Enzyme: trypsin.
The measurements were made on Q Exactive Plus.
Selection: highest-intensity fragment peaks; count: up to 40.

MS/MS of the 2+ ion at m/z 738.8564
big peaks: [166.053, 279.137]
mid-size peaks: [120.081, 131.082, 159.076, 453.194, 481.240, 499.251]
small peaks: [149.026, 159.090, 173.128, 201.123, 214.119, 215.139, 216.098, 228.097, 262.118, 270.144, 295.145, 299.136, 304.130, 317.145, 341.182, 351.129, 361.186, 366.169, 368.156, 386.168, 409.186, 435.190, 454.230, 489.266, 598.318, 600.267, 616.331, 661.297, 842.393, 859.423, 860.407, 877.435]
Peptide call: SAGTSLVNFFSSLM(ox) (confident)
Modifications: oxidation on M14; Elemental formula: C65H101N15O22S; Calculated mass: 1475.6966 Da; Error: +1.1 ppm; Cleavages seen: 8 of 13; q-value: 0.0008; Peptide ends: one end was not made by the enzyme
Annotated peaks: 120.081 -> imm(F), 131.082 -> a2+, 159.076 -> b2+, 166.053 -> y1+, 173.128 -> int(SL-CO), 201.123 -> int(SL), 214.119 -> int(VN), 215.139 -> y2-CH4SO+, 216.098 -> b3+, 262.118 -> int(NF), 279.137 -> y2+, 295.145 -> int(FF), 299.136 -> b4-H2O+, 317.145 -> b4+, 361.186 -> int(VNF), 366.169 -> y3+, 386.168 -> b5-H2O+, 409.186 -> int(NFF), 435.190 -> y4-H2O+, 499.251 -> b6-H2O+, 598.318 -> b7-H2O+, 600.267 -> y5+, 616.331 -> b7+, 859.423 -> b9-H2O+, 860.407 -> b9-NH3+, 877.435 -> b9+